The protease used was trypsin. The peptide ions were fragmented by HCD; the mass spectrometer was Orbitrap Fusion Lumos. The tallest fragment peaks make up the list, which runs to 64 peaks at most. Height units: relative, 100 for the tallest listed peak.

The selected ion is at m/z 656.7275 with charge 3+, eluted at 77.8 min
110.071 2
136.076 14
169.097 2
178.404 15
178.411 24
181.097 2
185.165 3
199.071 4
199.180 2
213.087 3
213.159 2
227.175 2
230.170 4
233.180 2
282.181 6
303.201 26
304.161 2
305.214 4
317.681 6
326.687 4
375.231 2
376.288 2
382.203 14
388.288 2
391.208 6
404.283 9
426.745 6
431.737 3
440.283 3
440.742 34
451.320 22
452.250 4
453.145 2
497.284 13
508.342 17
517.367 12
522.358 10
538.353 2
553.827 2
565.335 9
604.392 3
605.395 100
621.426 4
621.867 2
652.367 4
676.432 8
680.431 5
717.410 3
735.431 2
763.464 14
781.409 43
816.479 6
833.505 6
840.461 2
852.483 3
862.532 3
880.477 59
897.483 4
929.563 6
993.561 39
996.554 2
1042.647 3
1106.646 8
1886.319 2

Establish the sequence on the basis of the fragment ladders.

Given a precursor m/z of 656.7275 and a charge of 3+, the neutral mass equals 1967.161 Da.

For the y series, read from the C-terminus and start from water plus a proton (19.018):
y1 451.320: +432.302 = K(+304.21)
y2 508.342: +57.022 = G
y3 605.395: +97.053 = P
y4 676.432: +71.037 = A
y5 763.464: +87.032 = S
y6 862.532: +99.068 = V
Difference between MH+ and the last y ion: 1105.64 = a gap that this step does not resolve

b series | from N-terminus | start H+ (1.007):
b1 452.250: +451.243 = M(+15.99) with the terminal +304.21
b2 565.335: +113.085 = L/I
b3 652.367: +87.032 = S
b4 781.409: +129.042 = E
b5 880.477: +99.068 = V
b6 993.561: +113.084 = L/I
b7 1106.646: +113.085 = L/I

[TMTpro]-M[Oxidation]LSEVLLVSAPGK[TMTpro] matches; calculated mass 1967.162 Da. Caveat: nothing in these steps tells L from I.

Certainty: 0.99
Peak assignments:
AP internal	169.097
VL-CO internal	185.165
LL-CO internal	199.180
VL internal	213.159
LL internal	227.175
y3^2	303.201
cleaved tag	305.214
y1	451.320
b1	452.250
y2	508.342
b2	565.335
y3	605.395
b3	652.367
y4	676.432
b4-CH4SO	717.410
y5	763.464
b4	781.409
b5-CH4SO	816.479
a5	852.483
y6	862.532
b5	880.477
b6-CH4SO	929.563
b6	993.561
b7-CH4SO	1042.647
b7	1106.646